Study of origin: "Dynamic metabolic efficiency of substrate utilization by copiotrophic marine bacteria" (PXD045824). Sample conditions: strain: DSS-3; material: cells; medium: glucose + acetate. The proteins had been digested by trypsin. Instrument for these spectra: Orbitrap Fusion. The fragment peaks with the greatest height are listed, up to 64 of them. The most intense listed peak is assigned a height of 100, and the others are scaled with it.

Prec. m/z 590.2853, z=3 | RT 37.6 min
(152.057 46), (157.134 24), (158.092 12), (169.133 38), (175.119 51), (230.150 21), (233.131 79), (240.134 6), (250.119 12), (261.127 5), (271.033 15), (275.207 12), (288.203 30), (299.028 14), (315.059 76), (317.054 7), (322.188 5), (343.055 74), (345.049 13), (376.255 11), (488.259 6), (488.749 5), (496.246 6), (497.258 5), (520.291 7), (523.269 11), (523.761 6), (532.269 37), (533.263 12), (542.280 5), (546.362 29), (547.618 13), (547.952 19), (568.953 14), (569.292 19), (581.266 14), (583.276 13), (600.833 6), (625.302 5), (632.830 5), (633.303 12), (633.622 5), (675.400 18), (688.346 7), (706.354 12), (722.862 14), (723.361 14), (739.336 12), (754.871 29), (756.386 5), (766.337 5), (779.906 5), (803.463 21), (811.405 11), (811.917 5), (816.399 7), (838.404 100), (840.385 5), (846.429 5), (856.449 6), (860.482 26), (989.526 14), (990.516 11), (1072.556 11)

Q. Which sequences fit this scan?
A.
  M(ox)IDEKM(ox)EGGAEGLTKK [very strong, 99%]

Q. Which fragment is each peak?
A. 233.131 -> a2; 754.871 -> y14^2; 546.362 -> y5; 860.482 -> y9; 803.463 -> y8; 569.292 -> b5-64; 675.400 -> y6; 723.361 -> y14-64^2 isotope; 989.526 -> y10; 568.953 -> precursor-64^3; 722.862 -> y14-64^2; 275.207 -> y2; 1072.556 -> y11-64; 376.255 -> y3; 811.405 -> y15^2; 688.346 -> y13-18^2; 600.833 -> y12-64^2; 261.127 -> b2; 632.830 -> y12^2

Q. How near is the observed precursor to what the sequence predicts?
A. Calculation gives m/z 590.2867, hence an error of -2.4 ppm.